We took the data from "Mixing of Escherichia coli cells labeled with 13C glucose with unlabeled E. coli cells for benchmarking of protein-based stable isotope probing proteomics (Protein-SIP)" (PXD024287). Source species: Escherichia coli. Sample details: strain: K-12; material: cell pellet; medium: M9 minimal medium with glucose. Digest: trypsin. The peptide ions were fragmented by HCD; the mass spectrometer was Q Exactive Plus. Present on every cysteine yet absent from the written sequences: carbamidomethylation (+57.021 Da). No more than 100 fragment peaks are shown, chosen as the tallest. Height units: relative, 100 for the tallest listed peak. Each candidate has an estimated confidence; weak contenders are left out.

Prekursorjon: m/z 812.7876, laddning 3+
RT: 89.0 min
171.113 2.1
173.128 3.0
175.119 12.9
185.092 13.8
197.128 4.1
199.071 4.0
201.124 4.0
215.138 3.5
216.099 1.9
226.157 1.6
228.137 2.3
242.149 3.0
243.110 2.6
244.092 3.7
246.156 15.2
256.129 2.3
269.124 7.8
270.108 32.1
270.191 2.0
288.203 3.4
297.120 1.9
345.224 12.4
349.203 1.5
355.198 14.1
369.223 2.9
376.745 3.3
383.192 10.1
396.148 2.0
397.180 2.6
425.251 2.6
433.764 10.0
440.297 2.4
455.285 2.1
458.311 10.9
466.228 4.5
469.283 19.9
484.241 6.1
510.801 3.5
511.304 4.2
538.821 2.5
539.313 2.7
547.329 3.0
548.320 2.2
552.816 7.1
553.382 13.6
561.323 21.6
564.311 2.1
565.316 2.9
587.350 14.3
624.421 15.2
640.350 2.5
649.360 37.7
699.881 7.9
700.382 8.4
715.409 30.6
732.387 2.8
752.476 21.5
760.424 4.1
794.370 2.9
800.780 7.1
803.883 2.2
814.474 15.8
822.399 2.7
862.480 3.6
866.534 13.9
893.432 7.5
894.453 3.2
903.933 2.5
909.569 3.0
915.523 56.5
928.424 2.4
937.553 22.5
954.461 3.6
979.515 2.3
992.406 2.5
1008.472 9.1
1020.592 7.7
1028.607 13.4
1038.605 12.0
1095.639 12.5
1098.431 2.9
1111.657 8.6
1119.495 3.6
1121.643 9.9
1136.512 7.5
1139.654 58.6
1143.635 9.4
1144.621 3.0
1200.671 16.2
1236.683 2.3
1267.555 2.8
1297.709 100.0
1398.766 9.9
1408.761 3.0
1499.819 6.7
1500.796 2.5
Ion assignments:
175.119: y1+ +R
246.156: y2+ +A
345.224: y3+ +V
458.311: y4+ +L
587.350: y5+ +E
715.409: y6+ +Q
814.474: y7+ +V
915.523: y8+ +T
1028.607: y9+ +I
1143.635: y10+ +D
1200.671: y11+ +G
1297.709: y12+ +P
649.360: y12++
1398.766: y13+ +T
699.881: y13++
1499.819: y14+ +T
270.191: b2+ +RI
440.297: b4+ +GL
553.382: b5+ +L
624.421: b6+ +A
752.476: b7+ +Q
376.745: b7++
433.764: b8++ +N
937.553: b9+ +A
469.283: b9++
1038.605: b10+ +T
1139.654: b11+ +T
1408.761: b14+ +PGD
349.203: y6-H2O++
640.350: y12-H2O++
425.251: b8-NH3++
1020.592: b10-H2O+
510.801: b10-H2O++
1121.643: b11-H2O+
561.323: b11-H2O++
1111.657: a11+
171.113: IG internal
173.128: TV-CO internal
197.128: IT-H2O internal
201.124: TV internal
215.138: IT internal
243.110: QN internal
256.129: TPG internal
270.108: PGD internal
383.192: PGDI internal
484.241: PGDIT internal
511.304: b10-H2O++ M+1
700.382: y13++ M+1
Proposed sequence: RIGLLAQNATTPGDITVQELVAR
Certainty: confident
PTMs: none
Chemical formula: C105H182N32O34
Intensity explained: 77%
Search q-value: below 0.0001
Taxon: Escherichia coli
Order taken from the database: R1-I2, G3-L4